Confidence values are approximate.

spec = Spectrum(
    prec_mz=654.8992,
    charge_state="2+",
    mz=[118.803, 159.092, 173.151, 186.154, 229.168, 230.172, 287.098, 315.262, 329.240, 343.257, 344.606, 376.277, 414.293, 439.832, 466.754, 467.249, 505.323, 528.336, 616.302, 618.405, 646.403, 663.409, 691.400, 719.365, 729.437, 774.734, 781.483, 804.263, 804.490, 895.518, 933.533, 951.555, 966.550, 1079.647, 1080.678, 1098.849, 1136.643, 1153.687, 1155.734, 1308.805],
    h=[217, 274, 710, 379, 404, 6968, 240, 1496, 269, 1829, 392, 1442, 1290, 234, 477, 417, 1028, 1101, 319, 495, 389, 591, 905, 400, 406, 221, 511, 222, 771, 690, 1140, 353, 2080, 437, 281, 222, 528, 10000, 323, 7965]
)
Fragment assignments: 376.277 y1, 505.323 y2, 618.405 y3, 895.518 y5, 966.550 y6, 343.257 b1, 414.293 b2, 528.336 b3, 691.400 b4, 804.490 b5, 933.533 b6, 315.262 a1, 663.409 a4, 1308.805 precursor, 230.172 intact tag
Plausible peptides:
1. [+229.1629]-LANYLEK[+229.1629], confident
Calculated monoisotopic mass: 1307.7855 Da | Precursor error: -1.2 ppm | Explained intensity: 62% | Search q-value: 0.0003 | Observed mass: 1307.784 Da | Stretches of unproven order: none

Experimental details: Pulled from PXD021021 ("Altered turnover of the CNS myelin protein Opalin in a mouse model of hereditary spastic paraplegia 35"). Species sampled: Mus musculus. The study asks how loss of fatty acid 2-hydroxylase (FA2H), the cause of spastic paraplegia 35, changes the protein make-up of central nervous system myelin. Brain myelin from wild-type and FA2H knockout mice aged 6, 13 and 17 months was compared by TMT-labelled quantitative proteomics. Sample details: material: brain myelin; mixed conditions: wild type and FA2H knockout at 6, 13 and 17 months. The proteins were cleaved with trypsin. Note that the instrument was LTQ Orbitrap Velos. The peak lists were processed by MaxQuant, which moves fragments of known charge to their 1+ m/z.